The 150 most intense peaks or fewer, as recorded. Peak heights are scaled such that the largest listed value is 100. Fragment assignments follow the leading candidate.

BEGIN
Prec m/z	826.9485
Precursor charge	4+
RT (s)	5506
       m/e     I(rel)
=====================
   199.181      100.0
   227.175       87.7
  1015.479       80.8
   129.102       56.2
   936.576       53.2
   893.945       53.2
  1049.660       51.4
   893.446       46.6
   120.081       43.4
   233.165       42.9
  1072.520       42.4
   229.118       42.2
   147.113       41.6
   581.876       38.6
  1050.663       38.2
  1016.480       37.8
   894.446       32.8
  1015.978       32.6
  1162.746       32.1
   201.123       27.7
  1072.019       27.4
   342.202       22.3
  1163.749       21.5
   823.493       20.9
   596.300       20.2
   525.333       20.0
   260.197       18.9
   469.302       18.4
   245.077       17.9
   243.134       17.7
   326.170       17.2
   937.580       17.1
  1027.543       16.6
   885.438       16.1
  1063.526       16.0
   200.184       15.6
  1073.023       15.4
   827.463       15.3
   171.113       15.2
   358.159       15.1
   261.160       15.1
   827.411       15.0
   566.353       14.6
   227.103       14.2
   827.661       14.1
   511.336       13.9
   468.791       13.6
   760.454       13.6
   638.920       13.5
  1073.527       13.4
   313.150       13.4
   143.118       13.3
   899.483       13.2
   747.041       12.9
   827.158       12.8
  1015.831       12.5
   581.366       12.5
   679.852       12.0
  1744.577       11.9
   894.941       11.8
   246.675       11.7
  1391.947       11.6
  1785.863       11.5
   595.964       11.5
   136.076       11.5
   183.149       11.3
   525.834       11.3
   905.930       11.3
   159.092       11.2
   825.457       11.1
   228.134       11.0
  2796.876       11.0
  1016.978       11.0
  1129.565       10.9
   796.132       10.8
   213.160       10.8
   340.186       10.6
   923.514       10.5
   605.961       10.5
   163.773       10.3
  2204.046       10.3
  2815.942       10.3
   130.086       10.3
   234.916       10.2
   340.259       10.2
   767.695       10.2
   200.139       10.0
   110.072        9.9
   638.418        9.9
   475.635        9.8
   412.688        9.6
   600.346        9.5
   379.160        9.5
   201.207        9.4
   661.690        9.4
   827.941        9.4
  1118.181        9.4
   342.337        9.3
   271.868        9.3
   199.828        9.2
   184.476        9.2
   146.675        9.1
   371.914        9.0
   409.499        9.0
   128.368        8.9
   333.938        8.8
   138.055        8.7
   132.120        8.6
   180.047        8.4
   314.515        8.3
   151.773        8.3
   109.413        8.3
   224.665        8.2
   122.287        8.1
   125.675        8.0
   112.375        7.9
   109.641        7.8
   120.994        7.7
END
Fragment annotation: 147.113 y1, 260.197 y2, 893.446 y14++, 595.964 y14+++, 1015.479 y16++, 1072.019 y17++, 227.175 b2, 340.259 b3, 469.302 b4, 823.493 b7, 936.576 b8, 468.791 b8++, 1049.660 b9, 525.333 b9++, 1162.746 b10, 581.876 b10++, 638.418 b11++, 760.454 b13++, 129.102 y1-H2O, 130.086 y1-NH3, 199.181 a2, 201.123 int LD-CO, 227.103 int PE, 229.118 int LD, 243.134 int LE, 245.077 int DE, 313.150 int PTN, 340.186 int PEI, 342.202 int LLD, 358.159 int LDE, 379.160 int TNY, 566.353 int PEILL, 110.072 immonium H, 136.076 immonium Y, 159.092 immonium W, 200.184 a2 iso1, 525.834 b9++ iso1, 596.300 y14+++ iso1, 638.920 b11++ iso1, 893.945 y14++ iso1, 894.446 y14++ iso2, 894.941 y14++ iso3, 937.580 b8 iso1, 1015.978 y16++ iso1, 1016.480 y16++ iso2, 1016.978 y16++ iso3, 1050.663 b9 iso1, 1072.520 y17++ iso1, 1073.023 y17++ iso2, 1073.527 y17++ iso3, 1163.749 b10 iso1
Interpretation: LLLEKPEILLLDEPTNYLDEQHIEWLK
Estimated confidence: probable
Mods: none; Monoisotopic mass: 3303.7642 Da; Precursor mass error: +0.2 ppm; Intensity explained: 64%; Backbone bonds with an ion: 11 of 26; Organism: Bacillus subtilis; Precursor neutral mass: 3303.765 Da

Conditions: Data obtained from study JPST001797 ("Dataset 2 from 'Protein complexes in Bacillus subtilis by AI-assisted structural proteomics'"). In terms of species, the sample is from Bacillus subtilis subsp. subtilis str. 168. Whole-cell crosslinking mass spectrometry maps protein-protein interactions in Bacillus subtilis. Cells were crosslinked in suspension with the cleavable crosslinker DSSO, lysed, and this dataset covers the cell debris (insoluble) proteome, digested, enriched and fractionated by strong cation exchange and peptide size exclusion chromatography. Interactions were used to validate AlphaFold-Multimer structural models. Recorded for this sample: strain: 168; material: cell debris (insoluble fraction); treatment: in-cell crosslinking with DSSO; fraction: SCX 7, SEC 7. enzyme=trypsin. The instrument in this experiment was Q Exactive HF.